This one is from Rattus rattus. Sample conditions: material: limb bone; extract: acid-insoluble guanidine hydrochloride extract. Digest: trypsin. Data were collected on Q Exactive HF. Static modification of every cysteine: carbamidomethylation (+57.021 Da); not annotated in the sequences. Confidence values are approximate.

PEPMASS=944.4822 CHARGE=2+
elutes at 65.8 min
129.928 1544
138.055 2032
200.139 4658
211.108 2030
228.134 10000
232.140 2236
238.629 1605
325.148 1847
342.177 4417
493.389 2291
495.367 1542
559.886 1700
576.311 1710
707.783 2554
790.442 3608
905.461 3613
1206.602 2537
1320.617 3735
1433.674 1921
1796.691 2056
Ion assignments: 232.140 [y2]; 576.311 [y6]; 790.442 [y8]; 905.461 [y9]; 1320.617 [y12]; 228.134 [b2]; 342.177 [b3]; 211.108 [b2-NH3]; 325.148 [b3-NH3]; 200.139 [a2]
ID: NLNLLDNWDTLGSTVGR (prob. 0.99)
Calculated monoisotopic mass: 1886.9486 Da
Precursor mass error: +0.6 ppm
Intensity explained: 66%
Backbone bonds with an ion: 7 of 16
Source protein: Apolipoprotein A-I (Apoa1, P04639)
Precursor neutral mass: 1886.950 Da
Termini: one end was not made by the enzyme
Order not shown by the fragments: N1-L2, D6-W8, T10-L11, G12-V15, G16-R17